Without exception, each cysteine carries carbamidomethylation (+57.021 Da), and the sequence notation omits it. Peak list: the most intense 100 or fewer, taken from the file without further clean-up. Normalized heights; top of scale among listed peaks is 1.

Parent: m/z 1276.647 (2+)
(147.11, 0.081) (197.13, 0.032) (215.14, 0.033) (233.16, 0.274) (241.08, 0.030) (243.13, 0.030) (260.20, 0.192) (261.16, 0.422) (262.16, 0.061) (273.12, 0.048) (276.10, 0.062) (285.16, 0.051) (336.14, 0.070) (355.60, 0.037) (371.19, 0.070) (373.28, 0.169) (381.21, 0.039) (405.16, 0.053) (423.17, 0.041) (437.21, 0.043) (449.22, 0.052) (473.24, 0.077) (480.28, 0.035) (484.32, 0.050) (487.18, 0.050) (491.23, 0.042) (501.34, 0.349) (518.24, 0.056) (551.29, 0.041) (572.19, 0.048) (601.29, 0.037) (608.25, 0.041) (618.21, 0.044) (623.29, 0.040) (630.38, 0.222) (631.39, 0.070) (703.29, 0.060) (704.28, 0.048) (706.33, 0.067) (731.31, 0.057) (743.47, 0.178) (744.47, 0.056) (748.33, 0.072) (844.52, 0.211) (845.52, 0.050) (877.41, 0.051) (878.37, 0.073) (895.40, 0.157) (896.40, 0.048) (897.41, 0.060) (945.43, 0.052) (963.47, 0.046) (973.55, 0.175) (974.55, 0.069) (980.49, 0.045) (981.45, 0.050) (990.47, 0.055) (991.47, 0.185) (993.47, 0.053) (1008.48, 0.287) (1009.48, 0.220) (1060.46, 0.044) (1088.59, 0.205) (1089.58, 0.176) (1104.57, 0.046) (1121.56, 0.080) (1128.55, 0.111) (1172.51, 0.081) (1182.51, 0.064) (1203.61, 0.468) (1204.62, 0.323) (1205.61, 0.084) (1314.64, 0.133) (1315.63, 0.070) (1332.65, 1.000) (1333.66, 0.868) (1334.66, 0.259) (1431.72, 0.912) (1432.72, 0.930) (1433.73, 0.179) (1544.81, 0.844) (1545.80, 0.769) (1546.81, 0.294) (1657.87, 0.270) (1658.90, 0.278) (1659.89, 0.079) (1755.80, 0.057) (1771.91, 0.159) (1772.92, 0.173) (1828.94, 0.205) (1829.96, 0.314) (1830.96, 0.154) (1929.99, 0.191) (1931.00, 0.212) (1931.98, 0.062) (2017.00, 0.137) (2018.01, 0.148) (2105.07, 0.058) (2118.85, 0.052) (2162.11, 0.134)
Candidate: IFMGSSTGNLLVEDDETLEQILK - very high
Modified residues: none
Intensity explained: 84%
Cleavages seen: 20 of 22
Protein: Dihydroorotase (B9G79_05850, A0A1Z3N6M5)
Taxon: Bdellovibrio bacteriovorus
Residues whose order the peaks leave open: I1-F2, M3-G4
Peak identities:
147.11 → y1
260.20 → y2
373.28 → y3
501.34 → y4
630.38 → y5
743.47 → y6
844.52 → y7
973.55 → y8
1088.59 → y9
1203.61 → y10
1332.65 → y11
1431.72 → y12
1544.81 → y13
1657.87 → y14
1771.91 → y15
1828.94 → y16
1929.99 → y17
2017.00 → y18
261.16 → b2
449.22 → b4
623.29 → b6
895.40 → b9
1008.48 → b10
1121.56 → b11
484.32 → y4-NH3
1314.64 → y11-H2O
518.24 → b5-H2O
706.33 → b7-H2O
878.37 → b9-NH3
990.47 → b10-H2O
991.47 → b10-NH3
233.16 → a2
980.49 → a10
197.13 → TL-H2O internal
215.14 → TL internal
243.13 → LE internal
273.12 → TGN internal
276.10 → MGS internal
285.16 → GNL internal
336.14 → FMG internal
371.19 → LEQ internal
423.17 → FMGS internal
262.16 → b2 isotope
631.39 → y5 isotope
845.52 → y7 isotope
896.40 → b9 isotope
974.55 → y8 isotope
1009.48 → b10 isotope
1089.58 → y9 isotope
1315.63 → y11-H2O isotope
1333.66 → y11 isotope
1334.66 → y11 2nd isotope
1432.72 → y12 isotope
1433.73 → y12 2nd isotope
1545.80 → y13 isotope
1546.81 → y13 2nd isotope
1772.92 → y15 isotope
1829.96 → y16 isotope
1830.96 → y16 2nd isotope
1931.00 → y17 isotope
1931.98 → y17 2nd isotope
2018.01 → y18 isotope

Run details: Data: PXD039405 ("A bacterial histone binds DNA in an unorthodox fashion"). Sample conditions: organism: Bdellovibrio bacteriovorus; material: cells; extract: whole cell extract; method: Q Exactive, HCD, 120 min gradient. Protease used: trypsin. These are HCD spectra.